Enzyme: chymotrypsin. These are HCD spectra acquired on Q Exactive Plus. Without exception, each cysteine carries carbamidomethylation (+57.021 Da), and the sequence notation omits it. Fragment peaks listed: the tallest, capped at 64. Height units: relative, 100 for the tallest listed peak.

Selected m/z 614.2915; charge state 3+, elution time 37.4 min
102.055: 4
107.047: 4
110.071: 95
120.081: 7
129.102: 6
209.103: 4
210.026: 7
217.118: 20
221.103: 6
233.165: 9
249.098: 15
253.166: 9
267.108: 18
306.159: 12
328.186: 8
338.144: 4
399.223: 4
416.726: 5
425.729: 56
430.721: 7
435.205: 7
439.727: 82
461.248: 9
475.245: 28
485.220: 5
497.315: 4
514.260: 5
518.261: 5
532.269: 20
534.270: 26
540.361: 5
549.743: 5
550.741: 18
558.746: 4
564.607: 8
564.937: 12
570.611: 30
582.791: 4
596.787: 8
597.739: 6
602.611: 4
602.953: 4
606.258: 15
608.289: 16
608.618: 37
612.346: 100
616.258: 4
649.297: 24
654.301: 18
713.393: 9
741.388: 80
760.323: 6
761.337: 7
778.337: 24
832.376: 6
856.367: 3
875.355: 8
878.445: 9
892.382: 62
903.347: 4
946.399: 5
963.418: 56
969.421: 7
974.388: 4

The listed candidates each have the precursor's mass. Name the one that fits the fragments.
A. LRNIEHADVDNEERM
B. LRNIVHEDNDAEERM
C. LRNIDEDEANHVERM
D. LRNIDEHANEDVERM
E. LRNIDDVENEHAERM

Option D: LRNIDEHANEDVERM.

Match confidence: 99%
Labelled peaks:
b5 612.35
imm H 110.07
b7++ 439.73
b6 741.39
y7 892.38
y8 963.42
precursor-NH3+++ 608.62
b8++ 475.25
y4 534.27
y5 649.30
y6 778.34
b9++ 532.27
y9++ 550.74
EH internal 267.11
b11++ 654.30
precursor-H2O+++ 608.29
EH-H2O internal 249.10
y10-H2O++ 606.26
y2 306.16
b2-NH3 253.17
b7 878.45
a6 713.39
y7-NH3 875.36
b10++ 596.79
y3 435.21
b7-H2O++ 430.72
y6-H2O 760.32
y8-NH3 946.40
HA internal 209.10
imm E 102.06
b4 497.32
EHA internal 338.14